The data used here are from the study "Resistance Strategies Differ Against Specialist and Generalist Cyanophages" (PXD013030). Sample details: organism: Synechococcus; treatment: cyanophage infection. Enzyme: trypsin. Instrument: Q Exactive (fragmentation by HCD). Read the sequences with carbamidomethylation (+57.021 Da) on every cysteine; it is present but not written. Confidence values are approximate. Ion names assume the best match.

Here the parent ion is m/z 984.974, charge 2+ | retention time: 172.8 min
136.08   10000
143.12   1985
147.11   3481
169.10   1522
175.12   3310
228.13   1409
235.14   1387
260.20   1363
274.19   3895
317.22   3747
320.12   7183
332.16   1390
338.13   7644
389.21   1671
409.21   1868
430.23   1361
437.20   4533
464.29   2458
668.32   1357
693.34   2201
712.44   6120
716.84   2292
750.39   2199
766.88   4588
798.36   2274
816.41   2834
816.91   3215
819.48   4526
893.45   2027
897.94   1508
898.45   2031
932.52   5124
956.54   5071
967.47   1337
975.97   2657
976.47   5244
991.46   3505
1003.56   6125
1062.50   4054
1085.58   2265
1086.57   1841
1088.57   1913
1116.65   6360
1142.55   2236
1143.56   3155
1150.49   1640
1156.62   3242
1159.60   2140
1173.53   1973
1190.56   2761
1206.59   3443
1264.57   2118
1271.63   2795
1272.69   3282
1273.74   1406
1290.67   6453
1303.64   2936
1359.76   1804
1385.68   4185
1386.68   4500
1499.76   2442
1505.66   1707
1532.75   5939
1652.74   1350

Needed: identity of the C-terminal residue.
K = lysine.

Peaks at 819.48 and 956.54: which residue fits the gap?
Gap of 137.06 observed, consistent with residue mass 137.06 for histidine (H).

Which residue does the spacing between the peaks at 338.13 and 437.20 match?
They sit 99.07 apart, and that matches valine (V) (residue mass 99.07).

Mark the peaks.
* 147.11 = y1
* 260.20 = y2
* 317.22 = y3
* 464.29 = y4
* 819.48 = y8
* 956.54 = y9
* 1085.58 = y10
* 1156.62 = y11
* 1271.63 = y12
* 1385.68 = y13
* 693.34 = y13²⁺
* 1532.75 = y14
* 766.88 = y14²⁺
* 816.41 = y15²⁺
* 897.94 = y16²⁺
* 338.13 = b3
* 437.20 = b4
* 1150.49 = b10
* 1505.66 = b14
* 1652.74 = b15
* 320.12 = b3-H2O
* 409.21 = a4
* 975.97 = precursor-H2O²⁺
* 976.47 = precursor-NH3²⁺
* 228.13 = internal-NL
* 136.08 = imm(Y)
* 816.91 = y15²⁺ M+1
* 898.45 = y16²⁺ M+1
* 1386.68 = y13 M+1

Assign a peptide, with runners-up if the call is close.
SSYVFNDAEHGANLFGLK
Assignment confidence: 0.99